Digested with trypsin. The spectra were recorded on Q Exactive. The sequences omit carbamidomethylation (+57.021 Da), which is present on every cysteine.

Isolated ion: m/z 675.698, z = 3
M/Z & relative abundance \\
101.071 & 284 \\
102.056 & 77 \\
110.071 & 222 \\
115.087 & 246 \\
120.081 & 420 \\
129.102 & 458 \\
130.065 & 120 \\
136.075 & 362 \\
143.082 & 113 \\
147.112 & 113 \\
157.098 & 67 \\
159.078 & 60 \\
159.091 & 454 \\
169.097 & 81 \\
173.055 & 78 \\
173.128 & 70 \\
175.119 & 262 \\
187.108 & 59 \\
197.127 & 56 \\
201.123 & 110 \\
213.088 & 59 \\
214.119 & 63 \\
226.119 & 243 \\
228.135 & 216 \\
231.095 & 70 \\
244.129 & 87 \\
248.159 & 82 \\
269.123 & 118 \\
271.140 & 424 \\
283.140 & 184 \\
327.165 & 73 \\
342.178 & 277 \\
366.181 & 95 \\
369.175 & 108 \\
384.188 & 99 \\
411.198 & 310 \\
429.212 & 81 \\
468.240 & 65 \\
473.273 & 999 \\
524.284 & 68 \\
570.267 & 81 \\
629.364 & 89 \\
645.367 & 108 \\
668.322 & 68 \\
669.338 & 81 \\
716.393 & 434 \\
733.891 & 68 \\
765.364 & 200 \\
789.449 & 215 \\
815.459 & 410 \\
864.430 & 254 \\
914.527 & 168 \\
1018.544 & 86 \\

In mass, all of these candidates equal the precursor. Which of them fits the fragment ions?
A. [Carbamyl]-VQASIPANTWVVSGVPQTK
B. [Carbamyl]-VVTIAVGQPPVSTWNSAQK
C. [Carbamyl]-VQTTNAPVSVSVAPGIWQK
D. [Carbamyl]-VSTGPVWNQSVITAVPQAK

Candidate A, [Carbamyl]-VQASIPANTWVVSGVPQTK. Ion types: b and y; matched: 11 for A, 2 for B, 3 for C and 2 for D.

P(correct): 85%
Peaks accounted for: [(101.071, "Q immonium"), (115.087, "a1"), (129.102, "y1-H2O"), (143.082, "b1"), (147.112, "y1"), (157.098, "int GV"), (159.078, "int AS"), (159.091, "W immonium"), (169.097, "int PA"), (173.128, "int SI-CO"), (187.108, "int VS"), (197.127, "int VP"), (201.123, "int SI"), (226.119, "int PQ"), (228.135, "y4-H2O^2+"), (244.129, "int VSG"), (248.159, "y2"), (271.140, "b2"), (283.140, "int PAN"), (327.165, "int PQT"), (342.178, "b3"), (384.188, "int PANT"), (411.198, "b4-H2O"), (429.212, "b4"), (473.273, "y4"), (524.284, "b5-H2O"), (570.267, "int PANTW"), (629.364, "y6"), (669.338, "int PANTWV"), (716.393, "y7"), (733.891, "y14-NH3^2+"), (815.459, "y8"), (914.527, "y9")]